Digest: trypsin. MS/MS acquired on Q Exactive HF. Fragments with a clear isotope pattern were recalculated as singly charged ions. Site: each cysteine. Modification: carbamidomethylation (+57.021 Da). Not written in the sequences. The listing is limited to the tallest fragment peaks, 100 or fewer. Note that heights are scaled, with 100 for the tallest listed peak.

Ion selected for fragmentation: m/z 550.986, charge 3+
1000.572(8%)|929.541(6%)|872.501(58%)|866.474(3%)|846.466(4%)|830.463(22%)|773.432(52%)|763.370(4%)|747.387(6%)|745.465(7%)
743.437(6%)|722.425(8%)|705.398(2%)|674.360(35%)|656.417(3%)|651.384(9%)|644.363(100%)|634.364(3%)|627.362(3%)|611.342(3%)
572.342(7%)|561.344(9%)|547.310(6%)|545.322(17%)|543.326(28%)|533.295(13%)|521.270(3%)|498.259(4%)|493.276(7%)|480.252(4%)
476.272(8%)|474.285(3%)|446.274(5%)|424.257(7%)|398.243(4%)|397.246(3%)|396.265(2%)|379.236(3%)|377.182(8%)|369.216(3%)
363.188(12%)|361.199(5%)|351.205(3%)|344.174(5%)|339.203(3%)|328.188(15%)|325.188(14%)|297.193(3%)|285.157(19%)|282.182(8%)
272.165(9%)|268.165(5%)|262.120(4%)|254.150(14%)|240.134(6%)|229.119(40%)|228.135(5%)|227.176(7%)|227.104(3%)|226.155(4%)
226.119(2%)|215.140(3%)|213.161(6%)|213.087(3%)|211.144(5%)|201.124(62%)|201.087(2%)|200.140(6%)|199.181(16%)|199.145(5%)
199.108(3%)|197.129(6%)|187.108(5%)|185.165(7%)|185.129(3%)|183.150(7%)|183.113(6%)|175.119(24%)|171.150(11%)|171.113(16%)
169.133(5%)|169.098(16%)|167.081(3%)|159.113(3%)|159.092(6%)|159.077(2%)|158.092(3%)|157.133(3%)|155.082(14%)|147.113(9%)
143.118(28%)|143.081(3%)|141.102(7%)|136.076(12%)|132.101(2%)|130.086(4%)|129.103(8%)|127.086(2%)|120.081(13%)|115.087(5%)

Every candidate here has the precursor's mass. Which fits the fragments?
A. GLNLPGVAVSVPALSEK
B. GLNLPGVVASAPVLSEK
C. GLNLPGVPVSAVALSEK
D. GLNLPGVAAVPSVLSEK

Answer: A (GLNLPGVAVSVPALSEK). Match counts for b and y ions: 15 for A, 11 for B, 10 for C and 11 for D.

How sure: near certain, 99%
Ions assigned: 644.363 -> y(6)+, 143.118 -> a(2)+, 830.463 -> y(8)+, 285.157 -> b(3)+, 171.113 -> b(2)+, 325.188 -> int NLP, 254.150 -> int PGV, 363.188 -> y(3)+, 651.384 -> b(7)+, 147.113 -> y(1)+, 722.425 -> b(8)+, 476.272 -> y(4)+, 129.103 -> y(1)-H2O+, 1000.572 -> y(10)+, 282.182 -> int PAL, 424.257 -> int PGVAV, 547.310 -> y(5)+, 929.541 -> y(9)+, 743.437 -> y(7)+, 268.165 -> int LPG, 228.135 -> int GVA, 130.086 -> y(1)-NH3+, 398.243 -> b(4)+, 498.259 -> int PALSE, 369.216 -> int PALS, 627.362 -> y(13)++, 705.398 -> b(8)-NH3+